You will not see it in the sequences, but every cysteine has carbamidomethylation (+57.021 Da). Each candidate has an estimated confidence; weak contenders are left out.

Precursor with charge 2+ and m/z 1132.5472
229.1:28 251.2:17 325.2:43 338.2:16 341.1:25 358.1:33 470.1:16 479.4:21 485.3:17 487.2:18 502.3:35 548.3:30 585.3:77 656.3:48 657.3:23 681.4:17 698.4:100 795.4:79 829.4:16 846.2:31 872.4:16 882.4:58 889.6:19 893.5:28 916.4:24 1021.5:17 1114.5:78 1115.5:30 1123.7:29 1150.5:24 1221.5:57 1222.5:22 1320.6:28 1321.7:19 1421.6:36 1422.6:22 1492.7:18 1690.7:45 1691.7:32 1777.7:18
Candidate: NNEESPTATVAEQGEDITSK(+8)K(+8)
Estimated probability: 99%
Modified residues: a heavy SILAC label on K20 and a heavy SILAC label on K21
Intensity explained: 55%
Bonds covered: 12 of 20
Protein: Peptidyl-prolyl cis-trans isomerase FKBP5 (FKBP5, Q13451)
Protein positions: 9-29
Species: Homo sapiens
Precursor neutral mass: 2263.080 Da
Residues the ladder does not order: P6-T7, G14-I17, T18-K21
Ion assignments: 1114.5 -> b11, 1221.5 -> y11, 1690.7 -> y16, 1421.6 -> y13, 358.1 -> b3, 1691.7 -> y16 iso1, 846.2 -> y16++, 1115.5 -> b11 iso1, 1123.7 -> prec-H2O++, 229.1 -> b2, 893.5 -> y8, 1320.6 -> y12, 341.1 -> b3-NH3, 916.4 -> a9, 1150.5 -> y10, 1422.6 -> y13 iso1, 1222.5 -> y11 iso1, 479.4 -> y4, 889.6 -> y17++, 1321.7 -> y12 iso1, 1492.7 -> y14, 1777.7 -> y17, 487.2 -> b4, 1021.5 -> y9, 470.1 -> b4-NH3

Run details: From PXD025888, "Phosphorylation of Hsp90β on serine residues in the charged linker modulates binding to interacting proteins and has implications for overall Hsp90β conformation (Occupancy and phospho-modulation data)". Source organism: Homo sapiens. Tandem mass spectra were obtained on Orbitrap Fusion. Fragment tolerance: 0.5 m/z.